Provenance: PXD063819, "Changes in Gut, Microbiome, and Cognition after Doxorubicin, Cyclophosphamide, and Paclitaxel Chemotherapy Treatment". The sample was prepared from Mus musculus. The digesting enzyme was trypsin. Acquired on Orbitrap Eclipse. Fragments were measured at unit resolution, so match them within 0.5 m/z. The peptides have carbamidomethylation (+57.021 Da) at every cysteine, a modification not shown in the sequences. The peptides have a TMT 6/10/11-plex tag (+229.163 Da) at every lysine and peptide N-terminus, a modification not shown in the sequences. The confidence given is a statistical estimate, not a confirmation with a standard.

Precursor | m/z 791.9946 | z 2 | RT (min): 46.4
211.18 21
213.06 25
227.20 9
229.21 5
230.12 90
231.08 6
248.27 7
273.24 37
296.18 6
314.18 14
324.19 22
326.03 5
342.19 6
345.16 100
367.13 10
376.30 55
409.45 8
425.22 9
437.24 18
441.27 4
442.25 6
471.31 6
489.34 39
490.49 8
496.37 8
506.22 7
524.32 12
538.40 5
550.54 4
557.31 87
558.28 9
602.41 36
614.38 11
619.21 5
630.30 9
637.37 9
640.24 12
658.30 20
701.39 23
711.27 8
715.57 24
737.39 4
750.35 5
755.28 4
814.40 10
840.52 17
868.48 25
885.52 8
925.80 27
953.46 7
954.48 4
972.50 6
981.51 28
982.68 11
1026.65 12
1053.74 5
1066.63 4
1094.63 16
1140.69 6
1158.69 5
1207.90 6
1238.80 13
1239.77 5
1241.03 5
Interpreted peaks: 376.30: y1+, 489.34: y2+, 602.41: y3+, 715.57: y4+, 925.80: y6+, 1026.65: y7+, 1238.80: y9+, 345.16: b1+, 442.25: b2+, 557.31: b3+, 658.30: b4+, 755.28: b5+, 868.48: b6+, 981.51: b7+, 1094.63: b8+, 471.31: y2-H2O+, 425.22: b2-NH3+, 640.24: b4-H2O+, 737.39: b5-H2O+, 630.30: a4+, 953.46: a7+, 1066.63: a8+, 490.49: y2+ isotope, 558.28: b3+ isotope, 982.68: b7+ isotope, 1239.77: y9+ isotope
Top candidate: DPDTPILIIK
Probability: 0.99
Mods: only the fixed ones; Formula: C68[13C]8H129N13[15N]2O20; Monoisotopic mass: 1581.9747 Da; Explained intensity: 56%; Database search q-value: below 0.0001; Protein's organism: Mus musculus; Observed mass: 1581.975 Da; Order taken from the database: none